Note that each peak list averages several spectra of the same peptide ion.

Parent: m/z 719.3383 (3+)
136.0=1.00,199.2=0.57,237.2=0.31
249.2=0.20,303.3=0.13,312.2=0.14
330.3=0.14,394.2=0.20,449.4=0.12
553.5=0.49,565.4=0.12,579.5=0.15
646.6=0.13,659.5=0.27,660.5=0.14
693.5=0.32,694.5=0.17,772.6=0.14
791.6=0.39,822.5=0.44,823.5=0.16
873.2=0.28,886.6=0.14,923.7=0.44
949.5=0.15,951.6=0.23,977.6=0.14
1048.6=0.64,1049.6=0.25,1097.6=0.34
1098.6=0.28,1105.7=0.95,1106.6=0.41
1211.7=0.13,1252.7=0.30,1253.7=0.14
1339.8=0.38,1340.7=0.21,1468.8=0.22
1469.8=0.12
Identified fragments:
y2	303.3
y4	579.5
y5	693.5
y6	822.5
y7	951.6
y8	1048.6
y9	1105.7
y9 2+	553.5
y10	1252.7
y11	1339.8
y12	1468.8
y13 2+	791.6
y14 2+	873.2
y15 2+	923.7
b3-H2O	394.2
Imm-Y	136.0
y5 isotope	694.5
y6 isotope	823.5
y8 isotope	1049.6
y9 isotope	1106.6
y10 isotope	1253.7
y11 isotope	1340.7
y12 isotope	1469.8
Top hit: YM(ox)TYLESFGPEENYLRK
Posterior probability: 0.99
Modifications: oxidation on M2 | Elemental formula: C98H142N22O31S | Theoretical neutral mass: 2154.9932 Da | Share of listed intensity explained: 70% | Order not fixed by the main ion series: Y1-M2, Y14-L15, R16-K17

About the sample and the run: Source species: Zea mays. Acquired with HCD fragmentation. MS2 resolution: low (0.5 m/z tolerance).